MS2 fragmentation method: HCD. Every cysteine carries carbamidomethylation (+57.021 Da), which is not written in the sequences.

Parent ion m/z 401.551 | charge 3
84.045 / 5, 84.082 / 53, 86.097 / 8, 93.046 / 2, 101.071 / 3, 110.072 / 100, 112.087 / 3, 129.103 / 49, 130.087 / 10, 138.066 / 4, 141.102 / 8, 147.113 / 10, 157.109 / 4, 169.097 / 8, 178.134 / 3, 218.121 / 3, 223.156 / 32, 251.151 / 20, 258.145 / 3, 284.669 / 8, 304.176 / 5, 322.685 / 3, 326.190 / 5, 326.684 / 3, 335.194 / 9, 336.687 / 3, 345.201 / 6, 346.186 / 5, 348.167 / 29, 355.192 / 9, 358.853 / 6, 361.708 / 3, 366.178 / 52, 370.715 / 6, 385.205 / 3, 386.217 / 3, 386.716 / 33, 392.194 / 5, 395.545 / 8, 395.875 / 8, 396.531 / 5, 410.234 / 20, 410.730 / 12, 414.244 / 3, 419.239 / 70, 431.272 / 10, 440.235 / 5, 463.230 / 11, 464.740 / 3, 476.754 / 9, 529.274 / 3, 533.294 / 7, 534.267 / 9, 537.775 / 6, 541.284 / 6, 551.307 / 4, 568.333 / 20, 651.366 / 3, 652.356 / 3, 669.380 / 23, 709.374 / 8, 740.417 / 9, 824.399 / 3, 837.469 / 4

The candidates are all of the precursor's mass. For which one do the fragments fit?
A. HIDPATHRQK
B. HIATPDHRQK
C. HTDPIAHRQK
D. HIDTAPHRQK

Answer: A
b and y ions that find a matching peak: 17 for A, 8 for B, 6 for C and 11 for D.

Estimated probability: 99%
Peaks accounted for: 84.045 imm Q-NH3; 84.082 imm K-NH3; 86.097 imm L/I; 101.071 imm Q; 110.072 imm H; 112.087 imm R-NH3; 129.103 y1-H2O; 130.087 y1-NH3; 141.102 int. PA-CO; 147.113 y1; 169.097 int. PA; 223.156 a2; 251.151 b2; 258.145 y2-NH3; 284.669 y4++; 326.190 y5-H2O++; 326.684 y5-NH3++; 335.194 y5++; 348.167 b3-H2O; 361.708 y6-H2O++; 366.178 b3; 370.715 y6++; 395.545 parent-H2O+++; 395.875 parent-NH3+++; 410.234 y7-H2O++; 410.730 y7-NH3++; 414.244 y3-NH3; 419.239 y7++; 431.272 y3; 463.230 b4; 464.740 b8++; 476.754 y8++; 533.294 y9++; 534.267 b5; 551.307 y4-NH3; 568.333 y4; 651.366 y5-H2O; 652.356 y5-NH3; 669.380 y5; 740.417 y6; 837.469 y7